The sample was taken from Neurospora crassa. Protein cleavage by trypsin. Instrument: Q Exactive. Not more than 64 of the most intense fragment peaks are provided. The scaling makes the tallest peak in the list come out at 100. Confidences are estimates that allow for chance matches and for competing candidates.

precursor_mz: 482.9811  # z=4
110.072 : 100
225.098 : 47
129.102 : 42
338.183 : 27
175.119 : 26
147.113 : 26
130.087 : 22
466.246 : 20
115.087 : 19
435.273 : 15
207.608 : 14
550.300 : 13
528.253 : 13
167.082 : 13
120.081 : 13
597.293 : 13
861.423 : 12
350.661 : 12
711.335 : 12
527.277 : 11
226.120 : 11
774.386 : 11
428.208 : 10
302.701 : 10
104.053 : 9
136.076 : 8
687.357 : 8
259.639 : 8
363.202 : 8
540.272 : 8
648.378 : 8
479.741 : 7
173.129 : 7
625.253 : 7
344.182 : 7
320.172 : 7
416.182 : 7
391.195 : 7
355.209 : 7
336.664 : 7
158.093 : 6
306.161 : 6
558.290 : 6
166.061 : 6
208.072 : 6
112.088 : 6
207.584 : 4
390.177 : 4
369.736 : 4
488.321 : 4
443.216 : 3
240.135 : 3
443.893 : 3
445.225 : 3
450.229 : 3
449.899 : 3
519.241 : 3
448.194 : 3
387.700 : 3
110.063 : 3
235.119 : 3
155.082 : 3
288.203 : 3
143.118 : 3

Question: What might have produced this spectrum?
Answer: SHLQPQLS(+79.97)PSSHDFLR (0.99)

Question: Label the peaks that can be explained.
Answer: 110.072 immonium H | 112.088 immonium R-NH3 | 120.081 immonium F | 158.093 y1-NH3 | 175.119 y1 | 225.098 b2 | 226.120 int. QP | 288.203 y2 | 320.172 b3-H2O | 338.183 b3 | 344.182 y5^2 | 387.700 y6^2 | 435.273 y3 | 466.246 b4 | 479.741 y8^2 | 550.300 y4 | 687.357 y5 | 774.386 y6 | 861.423 y7